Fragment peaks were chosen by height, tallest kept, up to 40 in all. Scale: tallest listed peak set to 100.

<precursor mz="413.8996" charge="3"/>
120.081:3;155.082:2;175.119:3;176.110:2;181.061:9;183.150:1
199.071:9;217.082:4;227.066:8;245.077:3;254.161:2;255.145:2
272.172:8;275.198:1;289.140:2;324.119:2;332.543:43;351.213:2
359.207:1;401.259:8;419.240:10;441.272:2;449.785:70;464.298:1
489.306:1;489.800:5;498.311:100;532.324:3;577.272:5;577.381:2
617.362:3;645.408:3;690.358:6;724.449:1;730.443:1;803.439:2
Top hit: EDPPRLLFPR, 0.99
Calculated monoisotopic mass: 1238.6772 Da; Mass error: -0.1 ppm; Measured neutral mass: 1238.677 Da; Order not fixed by the main ion series: E1-D2
Peak annotations:
  498.311 y8²⁺
  449.785 y7²⁺
  332.543 y8³⁺
  419.240 y3
  272.172 y2
  401.259 y6²⁺
  227.066 b2-H2O
  690.358 b6-H2O
  489.800 y8-NH3²⁺
  577.272 b5-H2O
  217.082 a2
  120.081 immonium F
  175.119 y1
  532.324 y4
  645.408 y5
  245.077 b2
  324.119 b3-H2O
  803.439 b7-H2O
  255.145 y2-NH3
  289.140 b5-H2O²⁺
  441.272 y7-NH3²⁺
  254.161 y2-H2O
  351.213 internal PPR
  577.381 internal PPRLL
  464.298 internal PPRL
  724.449 internal PPRLLF

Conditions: The sample: run type: standard. Note that fragmentation was by HCD. Material: synthetic peptides.